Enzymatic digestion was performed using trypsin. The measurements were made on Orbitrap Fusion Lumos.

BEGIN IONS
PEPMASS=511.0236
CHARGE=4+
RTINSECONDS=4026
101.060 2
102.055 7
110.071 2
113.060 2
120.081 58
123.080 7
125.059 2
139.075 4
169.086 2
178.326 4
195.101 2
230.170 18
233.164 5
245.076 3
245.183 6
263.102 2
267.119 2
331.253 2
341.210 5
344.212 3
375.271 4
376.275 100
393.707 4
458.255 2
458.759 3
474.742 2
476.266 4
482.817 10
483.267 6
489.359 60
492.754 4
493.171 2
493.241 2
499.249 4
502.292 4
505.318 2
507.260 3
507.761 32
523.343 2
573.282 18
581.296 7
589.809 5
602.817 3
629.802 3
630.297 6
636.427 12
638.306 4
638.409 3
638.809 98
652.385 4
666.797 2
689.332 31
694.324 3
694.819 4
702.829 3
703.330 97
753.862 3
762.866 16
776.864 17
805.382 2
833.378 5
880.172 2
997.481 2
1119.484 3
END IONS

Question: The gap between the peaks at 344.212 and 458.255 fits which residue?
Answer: The residue matching the gap of 114.043 is asparagine (N), residue mass 114.043.

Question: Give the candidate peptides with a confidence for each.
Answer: (tmt)-NNDGRIDFDEFLK(tmt) [99%]

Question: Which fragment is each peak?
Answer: 376.275 (y1), 638.809 (b9^2), 703.330 (b10^2), 489.359 (y2), 120.081 (immonium F), 507.761 (b7^2), 230.170 (intact tag), 573.282 (b3), 776.864 (b11^2), 636.427 (y3), 581.296 (b8^2), 102.055 (immonium E), 630.297 (b4), 245.183 (y2^2), 393.707 (b5^2), 499.249 (b7-NH3^2), 694.819 (b10-NH3^2), 629.802 (b9-H2O^2), 344.212 (b1), 694.324 (b10-H2O^2), 245.076 (int DE), 263.102 (int DF), 458.255 (b2), 997.481 (b7-NH3)

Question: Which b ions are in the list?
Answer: b1, b2, b3, b4, b5, b7, b8, b9, b10 and b11.

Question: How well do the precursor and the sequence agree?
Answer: The theoretical value, m/z 511.0243, yields a relative error of -1.4 ppm.